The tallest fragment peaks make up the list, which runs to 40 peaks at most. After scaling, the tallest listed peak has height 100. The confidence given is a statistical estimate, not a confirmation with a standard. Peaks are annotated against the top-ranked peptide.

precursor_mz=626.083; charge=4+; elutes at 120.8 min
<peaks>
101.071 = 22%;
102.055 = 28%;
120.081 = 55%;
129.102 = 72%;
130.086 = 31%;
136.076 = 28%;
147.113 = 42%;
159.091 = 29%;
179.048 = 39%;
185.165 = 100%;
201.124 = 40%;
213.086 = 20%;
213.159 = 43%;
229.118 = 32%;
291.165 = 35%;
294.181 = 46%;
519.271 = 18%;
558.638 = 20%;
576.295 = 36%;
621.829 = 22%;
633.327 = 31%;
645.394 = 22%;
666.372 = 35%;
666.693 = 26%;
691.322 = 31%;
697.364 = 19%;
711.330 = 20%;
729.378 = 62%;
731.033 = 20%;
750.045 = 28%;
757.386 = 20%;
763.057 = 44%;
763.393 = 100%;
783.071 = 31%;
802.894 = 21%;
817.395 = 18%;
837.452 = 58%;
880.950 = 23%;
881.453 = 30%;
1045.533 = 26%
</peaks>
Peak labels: 147.113 -> y1, 645.394 -> y5, 837.452 -> y14^2, 558.638 -> y14^3, 129.102 -> y1-H2O, 130.086 -> y1-NH3, 711.330 -> b6-H2O, 101.071 -> a1, 621.829 -> parent-NH3^4, 102.055 -> immonium E
Rank 1: QETEQLVSNLKEENTLLKQEK - 60%
Observed mass: 2500.303 Da

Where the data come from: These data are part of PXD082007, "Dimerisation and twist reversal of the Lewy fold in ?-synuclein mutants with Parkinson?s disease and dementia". The sample was taken from Homo sapiens. Digestion: trypsin. Fragmentation type: HCD.